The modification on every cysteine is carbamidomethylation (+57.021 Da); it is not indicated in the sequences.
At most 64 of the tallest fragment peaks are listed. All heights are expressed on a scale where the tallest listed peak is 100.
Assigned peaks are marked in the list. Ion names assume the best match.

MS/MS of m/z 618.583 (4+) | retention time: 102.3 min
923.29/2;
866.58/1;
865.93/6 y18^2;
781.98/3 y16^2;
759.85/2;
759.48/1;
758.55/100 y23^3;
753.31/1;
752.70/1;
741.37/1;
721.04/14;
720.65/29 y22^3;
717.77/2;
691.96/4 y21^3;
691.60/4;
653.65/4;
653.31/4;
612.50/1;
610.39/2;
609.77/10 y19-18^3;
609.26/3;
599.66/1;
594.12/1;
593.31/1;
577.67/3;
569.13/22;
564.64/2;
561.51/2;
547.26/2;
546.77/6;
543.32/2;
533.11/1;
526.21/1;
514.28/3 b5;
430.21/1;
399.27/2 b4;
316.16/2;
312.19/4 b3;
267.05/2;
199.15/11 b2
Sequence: VVISDLNPAGAALAHELGAHAAFAR - probable
Elemental formula: C110H175N33O32 | Theoretical neutral mass: 2470.3081 Da | Share of listed intensity explained: 64% | Bond coverage: 6 of 24 | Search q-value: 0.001 | Protein's organism: Prymnesium parvum | Order taken from the database: L6-N7, P8-A9, G10-R25

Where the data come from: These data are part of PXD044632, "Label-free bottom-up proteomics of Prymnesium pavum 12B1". Origin (species): Prymnesium parvum. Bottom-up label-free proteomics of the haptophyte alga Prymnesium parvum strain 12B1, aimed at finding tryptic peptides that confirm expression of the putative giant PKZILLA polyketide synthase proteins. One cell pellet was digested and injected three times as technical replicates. Sample details: strain: 12B1; material: lyophilized cell pellet; extract: tryptic peptides (urea/SDS lysate). Proteins were digested with trypsin. Peptides were fragmented with CID and the spectra were recorded on Orbitrap Fusion. MS2 resolution: low (0.5 m/z tolerance).